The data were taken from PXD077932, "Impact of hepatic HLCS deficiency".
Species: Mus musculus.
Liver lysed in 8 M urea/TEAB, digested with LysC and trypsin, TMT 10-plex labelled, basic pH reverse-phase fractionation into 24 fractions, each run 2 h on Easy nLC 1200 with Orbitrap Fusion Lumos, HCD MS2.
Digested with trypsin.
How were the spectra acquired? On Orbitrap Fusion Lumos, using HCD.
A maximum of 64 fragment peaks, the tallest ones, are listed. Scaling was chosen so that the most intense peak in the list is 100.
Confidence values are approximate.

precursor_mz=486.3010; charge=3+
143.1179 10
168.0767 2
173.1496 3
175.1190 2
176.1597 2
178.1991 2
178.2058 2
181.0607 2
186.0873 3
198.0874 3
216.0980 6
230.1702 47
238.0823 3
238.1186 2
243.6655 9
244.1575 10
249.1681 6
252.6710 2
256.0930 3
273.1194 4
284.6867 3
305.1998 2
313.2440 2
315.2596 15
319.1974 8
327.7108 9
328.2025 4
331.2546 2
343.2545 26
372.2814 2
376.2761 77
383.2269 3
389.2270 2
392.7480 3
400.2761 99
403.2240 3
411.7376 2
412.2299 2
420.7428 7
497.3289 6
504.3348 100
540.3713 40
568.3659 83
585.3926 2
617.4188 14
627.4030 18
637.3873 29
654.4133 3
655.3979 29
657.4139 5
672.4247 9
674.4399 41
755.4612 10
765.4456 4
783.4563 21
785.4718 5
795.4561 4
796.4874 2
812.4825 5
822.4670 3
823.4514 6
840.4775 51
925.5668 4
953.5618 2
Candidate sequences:
- (+229.16)-IGPASQGLQK(+229.16) (very high)
Molecular formula: C59[13C]8H115N15[15N]2O18 | Calculated monoisotopic mass: 1455.8815 Da | Mass error: -0.2 ppm | Share of listed intensity explained: 86% | Backbone bonds with an ion: 9 of 9 | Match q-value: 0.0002 | Protein match: Carbonic anhydrase 2 (Ca2, P00920) | Residues: 149-158 | Measured neutral mass: 1455.881 Da
What each peak is: 186.0873 (int QG), 198.0874 (int SQ-H2O), 216.0980 (int SQ), 230.1702 (cleaved tag), 244.1575 (y2-NH3++), 252.6710 (y2++), 273.1194 (int SQG), 315.2596 (a1), 343.2545 (b1), 372.2814 (a2), 376.2761 (y1), 400.2761 (b2), 497.3289 (b3), 504.3348 (y2), 540.3713 (a4), 568.3659 (b4), 617.4188 (y3), 627.4030 (a5), 637.3873 (b5-H2O), 655.3979 (b5), 657.4139 (y4-NH3), 674.4399 (y4), 755.4612 (a6), 765.4456 (b6-H2O), 783.4563 (b6), 785.4718 (y5-NH3), 812.4825 (a7), 822.4670 (b7-H2O), 823.4514 (b7-NH3), 840.4775 (b7), 925.5668 (a8), 953.5618 (b8)